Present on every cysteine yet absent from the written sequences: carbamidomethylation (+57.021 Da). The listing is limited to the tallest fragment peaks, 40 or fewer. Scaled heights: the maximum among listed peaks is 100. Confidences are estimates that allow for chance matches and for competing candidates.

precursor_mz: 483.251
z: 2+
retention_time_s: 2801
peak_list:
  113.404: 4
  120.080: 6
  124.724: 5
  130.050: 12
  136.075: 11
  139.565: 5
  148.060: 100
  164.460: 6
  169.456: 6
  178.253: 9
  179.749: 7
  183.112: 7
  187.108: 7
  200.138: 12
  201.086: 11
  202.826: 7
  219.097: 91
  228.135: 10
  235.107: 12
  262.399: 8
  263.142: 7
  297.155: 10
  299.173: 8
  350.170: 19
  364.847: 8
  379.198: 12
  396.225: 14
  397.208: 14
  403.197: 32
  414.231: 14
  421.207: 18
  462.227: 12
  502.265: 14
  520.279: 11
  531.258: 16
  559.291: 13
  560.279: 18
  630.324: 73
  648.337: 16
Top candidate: QVSVYAVAE
Match confidence: 99%
Bond coverage: 5 of 8; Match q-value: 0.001; Organism: Staphylococcus aureus; Neutral mass: 964.487 Da
Peaks accounted for:
- y1, 148.060
- y2, 219.097
- b6-H2O, 630.324
- internal SVY, 350.170
- b5-NH3, 560.279
- internal SVYA, 421.207
- b6, 648.337
- b4, 414.231
- b4-H2O, 396.225
- b4-NH3, 397.208
- b5-H2O, 559.291
- y1-H2O, 130.050
- internal YA, 235.107
- a2, 200.138
- y2-H2O, 201.086
- immonium Y, 136.075
- b2, 228.135
- b3-H2O, 297.155
- internal VS, 187.108

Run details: Species of origin: Staphylococcus aureus. The digestion used trypsin. For these measurements the instrument was Orbitrap Fusion Lumos.